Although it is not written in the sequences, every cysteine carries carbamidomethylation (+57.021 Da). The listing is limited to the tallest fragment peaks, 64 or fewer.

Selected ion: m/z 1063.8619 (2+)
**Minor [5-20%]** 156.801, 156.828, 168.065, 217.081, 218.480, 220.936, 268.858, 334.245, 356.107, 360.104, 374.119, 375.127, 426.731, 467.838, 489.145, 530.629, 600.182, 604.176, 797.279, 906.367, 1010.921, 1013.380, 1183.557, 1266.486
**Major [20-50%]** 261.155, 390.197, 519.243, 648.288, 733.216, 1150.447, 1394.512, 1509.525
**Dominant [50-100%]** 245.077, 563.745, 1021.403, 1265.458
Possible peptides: {"DEEDEDEDEDEEEEEGGK": "almost certain, 99%"}
PTMs: none; Calculated monoisotopic mass: 2125.7091 Da; Precursor error: +0.1 ppm; Share of listed intensity explained: 70%; Cleavages seen: 13 of 17
Peak identities: y3 = 261.155 | y4 = 390.197 | y5 = 519.243 | y6 = 648.288 | y8 = 906.367 | y9 = 1021.403 | y10 = 1150.447 | y11 = 1265.458 | y12 = 1394.512 | y13 = 1509.525 | b2 = 245.077 | b3 = 374.119 | b4 = 489.145 | b6 = 733.216 | b3-H2O = 356.107 | b5-H2O = 600.182 | a2 = 217.081 | internal DED = 360.104

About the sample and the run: Sample from Homo sapiens. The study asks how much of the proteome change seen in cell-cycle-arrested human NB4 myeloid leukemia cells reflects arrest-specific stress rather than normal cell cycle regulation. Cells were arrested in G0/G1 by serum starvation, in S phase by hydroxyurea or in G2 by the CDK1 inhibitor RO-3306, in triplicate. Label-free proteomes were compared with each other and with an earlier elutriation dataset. Recorded for this sample: strain: NB4; material: cells; medium: RPMI-1640; method: label-free nanoLC-MS/MS, Q Exactive, Top10 HCD. Note that fragmentation was by HCD.